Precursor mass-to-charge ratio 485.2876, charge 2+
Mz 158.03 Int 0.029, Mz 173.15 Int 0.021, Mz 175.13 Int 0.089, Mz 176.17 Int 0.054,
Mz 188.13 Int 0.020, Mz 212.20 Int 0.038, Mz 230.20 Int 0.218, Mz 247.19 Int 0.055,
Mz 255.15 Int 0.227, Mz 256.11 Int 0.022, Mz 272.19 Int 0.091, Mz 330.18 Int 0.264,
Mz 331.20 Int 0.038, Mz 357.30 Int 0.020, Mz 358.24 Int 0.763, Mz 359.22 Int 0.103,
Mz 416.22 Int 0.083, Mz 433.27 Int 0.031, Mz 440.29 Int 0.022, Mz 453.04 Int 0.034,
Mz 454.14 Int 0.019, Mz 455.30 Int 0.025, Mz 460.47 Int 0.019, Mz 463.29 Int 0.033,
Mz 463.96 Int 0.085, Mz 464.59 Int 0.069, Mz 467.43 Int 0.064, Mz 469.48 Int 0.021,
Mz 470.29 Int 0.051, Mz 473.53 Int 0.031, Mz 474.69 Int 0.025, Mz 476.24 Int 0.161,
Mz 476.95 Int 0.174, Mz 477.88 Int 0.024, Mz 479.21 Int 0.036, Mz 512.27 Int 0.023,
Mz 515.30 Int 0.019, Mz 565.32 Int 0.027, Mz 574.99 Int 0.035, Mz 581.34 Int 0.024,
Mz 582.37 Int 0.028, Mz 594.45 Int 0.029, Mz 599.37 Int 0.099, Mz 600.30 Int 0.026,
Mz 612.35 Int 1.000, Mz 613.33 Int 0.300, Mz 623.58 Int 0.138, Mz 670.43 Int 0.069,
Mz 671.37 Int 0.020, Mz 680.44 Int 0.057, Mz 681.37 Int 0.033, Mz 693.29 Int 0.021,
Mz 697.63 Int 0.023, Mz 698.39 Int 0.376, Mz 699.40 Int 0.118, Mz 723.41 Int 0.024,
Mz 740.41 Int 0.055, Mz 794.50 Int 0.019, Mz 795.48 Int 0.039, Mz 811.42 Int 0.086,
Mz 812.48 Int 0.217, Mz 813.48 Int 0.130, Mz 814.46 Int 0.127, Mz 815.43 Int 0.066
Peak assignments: {"175.13": "y1+", "255.15": "y2-NH3+", "272.19": "y2+", "330.18": "a1+", "358.24": "b1+", "359.22": "b1+ iso1", "440.29": "y4-H2O+", "455.30": "b2+", "476.24": "precursor-H2O++", "512.27": "b3+", "515.30": "y5+", "581.34": "b4-H2O+", "582.37": "b4-NH3+", "599.37": "b4+", "600.30": "b4+ iso1", "612.35": "y6+", "613.33": "y6+ iso1", "670.43": "a5+", "680.44": "b5-H2O+", "698.39": "b5+", "699.40": "b5+ iso1", "795.48": "b6+"}
Putative peptide: (tmt)-QPGSVPR (0.99)
Intensity explained: 62%
Backbone bonds with an ion: 6 of 6
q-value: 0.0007
Organism: Homo sapiens

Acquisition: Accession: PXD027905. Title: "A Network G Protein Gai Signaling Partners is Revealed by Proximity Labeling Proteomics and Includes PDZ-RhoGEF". The biological source of the sample is Homo sapiens. Peptides were generated by digestion with trypsin. Instrument = Orbitrap Fusion; fragmentation = CID. Fragment tolerance: 0.5 m/z.